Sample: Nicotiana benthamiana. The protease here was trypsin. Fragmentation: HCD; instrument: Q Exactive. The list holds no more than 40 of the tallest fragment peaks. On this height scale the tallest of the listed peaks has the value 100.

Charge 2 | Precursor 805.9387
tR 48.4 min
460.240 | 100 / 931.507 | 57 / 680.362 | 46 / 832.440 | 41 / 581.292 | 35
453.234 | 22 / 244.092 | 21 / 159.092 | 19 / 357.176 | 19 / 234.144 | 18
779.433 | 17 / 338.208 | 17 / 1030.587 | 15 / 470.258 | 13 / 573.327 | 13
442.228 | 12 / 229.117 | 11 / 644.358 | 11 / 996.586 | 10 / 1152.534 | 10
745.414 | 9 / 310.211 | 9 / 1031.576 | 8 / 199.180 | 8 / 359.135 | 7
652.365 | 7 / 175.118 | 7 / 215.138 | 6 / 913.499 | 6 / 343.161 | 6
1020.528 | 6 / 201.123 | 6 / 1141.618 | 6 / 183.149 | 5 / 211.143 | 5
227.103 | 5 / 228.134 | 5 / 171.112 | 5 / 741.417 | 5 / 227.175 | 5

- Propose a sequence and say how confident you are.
  1. [Gln->pyro-Glu]-QLIDQVVSTALPESK (0.99)

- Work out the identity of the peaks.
  183.15: LP-28 internal, 199.18: LI-28 internal, 201.12: ID-28 internal, 211.14: LP internal, 227.10: PE internal, 227.18: LI internal, 228.13: QV internal, 229.12: ID internal, 234.14: y2, 244.09: DQ internal, 310.21: a3, 338.21: b3, 343.16: DQV internal, 357.18: IDQ internal, 442.23: y4-18, 453.23: b4, 460.24: y4, 470.26: LIDQ internal, 573.33: y5, 581.29: b5, 644.36: y6, 652.37: a6, 680.36: b6, 741.42: y14-18^2+, 745.41: y7, 779.43: b7, 832.44: y8, 913.50: y9-18, 931.51: y9, 1020.53: b10-18, 1030.59: y10, 1141.62: y11-17

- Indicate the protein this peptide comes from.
  Clathrin heavy chain (LOC104211205, A0A1U7UQZ7, Nicotiana sylvestris), residues 983 to 997; the same sequence is also encoded elsewhere (other genes: 3).